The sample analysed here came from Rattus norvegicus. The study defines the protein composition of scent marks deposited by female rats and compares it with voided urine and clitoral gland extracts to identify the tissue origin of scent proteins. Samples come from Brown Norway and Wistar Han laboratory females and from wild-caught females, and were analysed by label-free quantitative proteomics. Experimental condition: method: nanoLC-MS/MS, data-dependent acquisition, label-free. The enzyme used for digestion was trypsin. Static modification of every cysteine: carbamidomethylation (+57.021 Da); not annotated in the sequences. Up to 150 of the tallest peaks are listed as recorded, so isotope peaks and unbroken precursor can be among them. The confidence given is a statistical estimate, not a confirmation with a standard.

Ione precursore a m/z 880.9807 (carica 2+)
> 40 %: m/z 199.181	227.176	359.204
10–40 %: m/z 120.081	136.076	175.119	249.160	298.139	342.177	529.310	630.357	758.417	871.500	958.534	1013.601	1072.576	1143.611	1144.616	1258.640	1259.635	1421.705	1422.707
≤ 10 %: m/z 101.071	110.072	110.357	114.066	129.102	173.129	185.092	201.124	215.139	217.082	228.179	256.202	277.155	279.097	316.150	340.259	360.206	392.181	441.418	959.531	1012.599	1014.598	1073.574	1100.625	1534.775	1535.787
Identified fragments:
175.119 y(1)+ +R
359.204 y(3)+ +PS
529.310 y(5)+ +GI
630.357 y(6)+ +T
758.417 y(7)+ +Q
871.500 y(8)+ +L
958.534 y(9)+ +S
1072.576 y(10)+ +N
1143.611 y(11)+ +A
1258.640 y(12)+ +N(deam)
1421.705 y(13)+ +Y
1534.775 y(14)+ +I
227.176 b(2)+ +LL
340.259 b(3)+ +I
342.177 y(3)-NH3+
199.181 a(2)+
173.129 internal SL-CO
185.092 internal PS
201.124 internal SL
249.160 internal IY-CO
277.155 internal IY
279.097 internal YN(deam)
392.181 internal IYN(deam)
101.071 immonium Q
136.076 immonium Y
228.179 b(2)+ iso1
360.206 y(3)+ iso1
959.531 y(9)+ iso1
1073.574 y(10)+ iso1
1144.616 y(11)+ iso1
1259.635 y(12)+ iso1
1422.707 y(13)+ iso1
1535.787 y(14)+ iso1
Candidate: LLIYN(deam)ANSLQTGIPSR - 99%
Mass error: -0.0 ppm | Backbone bonds with an ion: 12 of 15 | Precursor neutral mass: 1759.947 Da | Residues the ladder does not order: G12-I13, P14-S15